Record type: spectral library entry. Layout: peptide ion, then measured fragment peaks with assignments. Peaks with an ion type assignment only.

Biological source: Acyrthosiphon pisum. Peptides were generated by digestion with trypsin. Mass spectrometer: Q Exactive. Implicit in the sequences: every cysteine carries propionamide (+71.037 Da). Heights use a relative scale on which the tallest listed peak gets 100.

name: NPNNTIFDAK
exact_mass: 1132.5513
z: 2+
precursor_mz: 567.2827
m_z: [84.081, 86.096, 87.055, 88.039, 101.107, 120.081, 129.102, 130.086, 147.112, 184.108, 195.075, 200.138, 201.122, 212.102, 218.148, 229.092, 263.101, 309.118, 326.143, 329.180, 330.136, 333.174, 376.185, 427.191, 462.233, 480.242, 510.259, 524.207, 593.327, 694.373, 808.420, 922.449]
I: [52, 41, 19, 8, 3, 13, 74, 22, 42, 11, 27, 13, 5, 23, 100, 6, 5, 11, 7, 4, 3, 24, 3, 6, 5, 50, 4, 4, 14, 12, 12, 6]
ann: ["imm. K-17", "imm. L/I", "a1", "imm. D", "imm. K", "imm. F", "y1-18", "y1-17", "y1", "a2", "b2-17", "y2-18", "y2-17", "b2", "y2", "int. NN", "int. FD", "b3-17", "b3", "int. NTI", "int. NNT", "y3", "int. IFD", "int. PNNT", "y4-18", "y4", "y9^2+", "b5-17", "y5", "y6", "y7", "y8"]
Assignment confidence: 99%

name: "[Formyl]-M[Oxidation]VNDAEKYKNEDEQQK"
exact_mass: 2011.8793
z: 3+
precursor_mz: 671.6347
m_z: [147.112, 148.042, 176.037, 230.077, 247.110, 258.144, 275.104, 292.166, 301.114, 386.205, 504.184, 532.272, 647.297, 776.336, 814.330, 890.386, 1181.548]
I: [38, 32, 100, 39, 88, 62, 52, 26, 35, 23, 28, 63, 31, 47, 25, 63, 48]
ann: ["y1", "a1", "b1", "int. ND", "a2", "y2-17", "b2", "int. KY", "int. NDA", "y3-17", "b4", "y4", "y5", "y6", "b7-18", "y7", "y9"]
Assignment confidence: 90%